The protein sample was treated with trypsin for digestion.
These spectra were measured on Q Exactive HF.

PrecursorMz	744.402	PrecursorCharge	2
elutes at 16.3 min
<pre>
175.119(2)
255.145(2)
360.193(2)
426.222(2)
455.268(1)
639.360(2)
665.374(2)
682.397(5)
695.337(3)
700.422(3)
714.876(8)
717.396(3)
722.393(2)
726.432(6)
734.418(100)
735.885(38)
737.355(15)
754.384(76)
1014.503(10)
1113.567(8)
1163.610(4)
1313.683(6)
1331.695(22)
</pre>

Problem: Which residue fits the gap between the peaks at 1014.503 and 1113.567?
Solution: Observed difference: 99.064. Matching residue: valine (V). Residue mass: 99.068.

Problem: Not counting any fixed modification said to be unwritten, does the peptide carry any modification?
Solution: No, none.

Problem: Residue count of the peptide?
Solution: Length: 13 residues.

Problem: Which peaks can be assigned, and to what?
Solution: {"y1": 175.119, "y6": 734.418, "y10": 1163.610, "y12": 1331.695, "b6": 639.360, "b7": 754.384, "b8(2+)": 426.222, "b9": 1014.503, "b10": 1113.567, "b12": 1313.683, "y6-NH3": 717.396, "b7-NH3": 737.355, "precursor-NH3(2+)": 735.885, "PYV internal": 360.193}

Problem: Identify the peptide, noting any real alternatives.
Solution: {"RPASNLDPYVVTR": "99%"}

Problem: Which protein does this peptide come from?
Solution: Glutamine synthetase (PPAR00522_LOCUS9439, A0A7S0YJ23, Polytomella parva), residues 362 to 374.